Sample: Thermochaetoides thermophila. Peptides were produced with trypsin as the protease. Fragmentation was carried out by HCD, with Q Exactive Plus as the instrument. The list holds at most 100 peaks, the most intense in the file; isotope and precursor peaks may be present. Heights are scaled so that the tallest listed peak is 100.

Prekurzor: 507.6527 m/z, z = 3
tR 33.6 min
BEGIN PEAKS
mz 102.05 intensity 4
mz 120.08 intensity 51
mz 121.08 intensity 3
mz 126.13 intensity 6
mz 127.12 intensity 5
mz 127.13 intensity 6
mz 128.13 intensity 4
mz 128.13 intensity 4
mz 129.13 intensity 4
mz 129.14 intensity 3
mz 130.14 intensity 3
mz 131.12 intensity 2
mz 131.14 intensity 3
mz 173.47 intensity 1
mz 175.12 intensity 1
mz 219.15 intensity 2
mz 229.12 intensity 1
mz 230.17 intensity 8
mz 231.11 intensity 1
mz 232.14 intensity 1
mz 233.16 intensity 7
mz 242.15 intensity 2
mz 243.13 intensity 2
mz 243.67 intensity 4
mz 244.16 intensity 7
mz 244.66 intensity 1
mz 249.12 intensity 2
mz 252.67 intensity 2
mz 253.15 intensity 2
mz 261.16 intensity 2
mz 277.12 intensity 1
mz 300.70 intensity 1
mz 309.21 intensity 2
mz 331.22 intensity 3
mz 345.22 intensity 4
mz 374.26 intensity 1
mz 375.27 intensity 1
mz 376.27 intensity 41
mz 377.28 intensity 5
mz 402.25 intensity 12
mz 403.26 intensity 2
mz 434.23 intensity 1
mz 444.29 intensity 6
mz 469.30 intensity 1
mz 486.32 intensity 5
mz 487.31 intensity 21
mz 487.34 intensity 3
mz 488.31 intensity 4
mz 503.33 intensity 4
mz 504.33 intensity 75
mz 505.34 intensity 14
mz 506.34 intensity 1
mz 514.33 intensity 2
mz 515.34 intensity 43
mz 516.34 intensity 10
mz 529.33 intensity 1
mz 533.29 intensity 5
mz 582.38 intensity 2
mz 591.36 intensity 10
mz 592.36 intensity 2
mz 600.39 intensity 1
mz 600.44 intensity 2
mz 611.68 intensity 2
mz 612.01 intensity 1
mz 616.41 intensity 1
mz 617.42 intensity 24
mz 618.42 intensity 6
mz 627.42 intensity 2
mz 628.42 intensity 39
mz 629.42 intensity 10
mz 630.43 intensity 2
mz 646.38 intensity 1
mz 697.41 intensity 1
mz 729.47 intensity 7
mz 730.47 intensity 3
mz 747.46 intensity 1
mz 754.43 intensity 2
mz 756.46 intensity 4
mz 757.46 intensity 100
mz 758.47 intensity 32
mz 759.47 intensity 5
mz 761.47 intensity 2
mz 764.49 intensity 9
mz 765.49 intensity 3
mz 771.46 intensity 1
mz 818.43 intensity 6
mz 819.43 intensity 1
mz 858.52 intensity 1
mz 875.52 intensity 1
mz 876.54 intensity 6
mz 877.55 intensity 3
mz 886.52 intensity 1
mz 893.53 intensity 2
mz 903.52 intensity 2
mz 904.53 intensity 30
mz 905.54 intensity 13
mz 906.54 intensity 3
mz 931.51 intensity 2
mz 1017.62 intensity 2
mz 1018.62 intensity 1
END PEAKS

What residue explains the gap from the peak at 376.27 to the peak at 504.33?
Observed 128.06, residue mass 128.06, matched to glutamine (Q).

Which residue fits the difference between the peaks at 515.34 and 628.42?
The gap amounts to 113.08; the matching residue is leucine or isoleucine (L/I) at residue mass 113.08.

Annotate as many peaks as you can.
102.05 -> imm E | 120.08 -> imm F | 121.08 -> imm F iso1 | 126.13 -> reporter ion | 127.12 -> reporter ion | 127.13 -> reporter ion | 128.13 -> reporter ion | 128.13 -> reporter ion | 129.13 -> reporter ion | 129.14 -> reporter ion | 130.14 -> reporter ion | 131.14 -> reporter ion | 230.17 -> cleaved tag | 233.16 -> internal-FL-CO | 242.15 -> internal-LQ | 243.13 -> internal-LE | 244.16 -> y2-NH3²⁺ | 244.66 -> y2-NH3²⁺ iso1 | 249.12 -> internal-EF-CO | 252.67 -> y2²⁺ | 261.16 -> internal-FL | 277.12 -> internal-EF | 300.70 -> y3-NH3²⁺ | 309.21 -> y3²⁺ | 331.22 -> b1 | 374.26 -> a2 | 376.27 -> y1 | 377.28 -> y1 iso1 | 402.25 -> b2 | 403.26 -> b2 iso1 | 486.32 -> y2-H2O | 487.31 -> y2-NH3 | 487.34 -> a3 | 488.31 -> y2-NH3 iso1 | 504.33 -> y2 | 505.34 -> y2 iso1 | 506.34 -> y2 iso2 | 515.34 -> b3 | 516.34 -> b3 iso1 | 600.39 -> y3-NH3 | 617.42 -> y3 | 618.42 -> y3 iso1 | 628.42 -> b4 | 629.42 -> b4 iso1 | 630.43 -> b4 iso2 | 729.47 -> a5 | 730.47 -> a5 iso1 | 747.46 -> y4-NH3 | 757.46 -> b5 | 758.47 -> b5 iso1 | 759.47 -> b5 iso2 | 764.49 -> y4 | 765.49 -> y4 iso1 | 875.52 -> y5-H2O | 876.54 -> a6 | 877.55 -> a6 iso1 | 886.52 -> b6-H2O | 893.53 -> y5 | 904.53 -> b6 | 905.54 -> b6 iso1 | 906.54 -> b6 iso2 | 1017.62 -> b7 | 1018.62 -> b7 iso1

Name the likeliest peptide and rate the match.
(tmt)-TALLEFLQK(tmt)
Estimated probability: 0.99
Lower-ranked matches: -

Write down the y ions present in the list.
y1, y2, y3, y4 and y5.

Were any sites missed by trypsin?
The peptide contains none.